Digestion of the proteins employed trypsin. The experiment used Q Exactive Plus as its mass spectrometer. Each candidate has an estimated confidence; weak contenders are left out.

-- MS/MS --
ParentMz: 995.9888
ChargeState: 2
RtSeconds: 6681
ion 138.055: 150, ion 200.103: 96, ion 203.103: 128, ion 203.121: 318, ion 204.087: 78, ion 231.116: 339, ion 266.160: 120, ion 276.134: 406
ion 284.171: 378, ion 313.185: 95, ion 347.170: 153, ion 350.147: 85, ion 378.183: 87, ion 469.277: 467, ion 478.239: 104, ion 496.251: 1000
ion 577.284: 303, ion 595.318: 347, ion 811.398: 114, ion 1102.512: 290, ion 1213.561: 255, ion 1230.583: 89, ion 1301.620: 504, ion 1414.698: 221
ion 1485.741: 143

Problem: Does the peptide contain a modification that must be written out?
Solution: No, nothing to report.

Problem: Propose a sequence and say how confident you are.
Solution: MVFQALAQYQTDVPDHK
Confidence in the match: firm, 99%
Lower-ranked matches: none in contention

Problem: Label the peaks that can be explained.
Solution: y2 284.171; y4 496.251; y5 595.318; y7 811.398; y9 1102.512; y10 1230.583; y11 1301.620; y12 1414.698; y13 1485.741; b2 231.116; b3 378.183; b5 577.284; y2-H2O 266.160; y4-H2O 478.239; y10-NH3 1213.561; a2 203.121; internal QA 200.103; internal FQ 276.134; internal QAL 313.185; internal FQA 347.170; internal PDH 350.147

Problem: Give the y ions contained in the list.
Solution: y2, y4, y5, y7, y9, y10, y11, y12 and y13.

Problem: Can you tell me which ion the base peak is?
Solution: m/z 496.251 represents y4, namely the last 4 residues (PDHK), charge 1+.

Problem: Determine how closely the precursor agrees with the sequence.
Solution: The theoretical m/z is 995.9882, which gives an error of +0.6 ppm.